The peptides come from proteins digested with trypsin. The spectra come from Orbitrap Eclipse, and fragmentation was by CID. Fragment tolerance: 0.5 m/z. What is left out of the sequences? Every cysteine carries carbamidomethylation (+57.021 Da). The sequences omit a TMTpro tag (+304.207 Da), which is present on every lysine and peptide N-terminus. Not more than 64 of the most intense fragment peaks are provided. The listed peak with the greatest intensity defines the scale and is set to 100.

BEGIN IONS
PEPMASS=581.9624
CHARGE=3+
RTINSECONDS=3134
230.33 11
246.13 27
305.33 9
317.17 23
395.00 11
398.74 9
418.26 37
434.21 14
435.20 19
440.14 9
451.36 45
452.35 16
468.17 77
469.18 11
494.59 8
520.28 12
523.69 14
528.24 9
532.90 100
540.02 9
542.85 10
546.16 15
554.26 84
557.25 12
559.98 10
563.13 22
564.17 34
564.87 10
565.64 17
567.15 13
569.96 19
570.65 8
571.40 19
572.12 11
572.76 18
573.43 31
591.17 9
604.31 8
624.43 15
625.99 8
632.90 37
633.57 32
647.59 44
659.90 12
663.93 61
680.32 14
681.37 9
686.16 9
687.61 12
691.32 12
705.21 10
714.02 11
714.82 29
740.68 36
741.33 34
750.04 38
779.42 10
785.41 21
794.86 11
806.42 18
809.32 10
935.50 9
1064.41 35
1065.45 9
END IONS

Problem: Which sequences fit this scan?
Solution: LDASDEEVYTAAR
Match confidence: very strong, 99%
Alternative assignments: none close

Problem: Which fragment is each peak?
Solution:
246.13 y2
317.17 y3
418.26 y4 or b1
468.17 b6^2
523.69 b7-H2O^2
532.90 b7^2
570.65 y10^2
573.43 b8-H2O^2
604.31 b3
663.93 y12^2 or b9^2
680.32 y6
691.32 b4
714.82 b10^2
750.04 b11^2
785.41 b12^2
806.42 b5
809.32 y7
935.50 b6
1064.41 b7
1065.45 b7 M+1

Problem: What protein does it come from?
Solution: Mitochondrial potassium channel ATP-binding subunit (Abcb8, Q9CXJ4), residues 556 to 568.

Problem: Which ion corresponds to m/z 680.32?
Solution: m/z 680.32 is due to y6, that is, the last 6 residues (VYTAAR), charge 1+.

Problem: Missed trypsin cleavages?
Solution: Zero.

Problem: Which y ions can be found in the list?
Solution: y2, y3, y6, y7 and y10.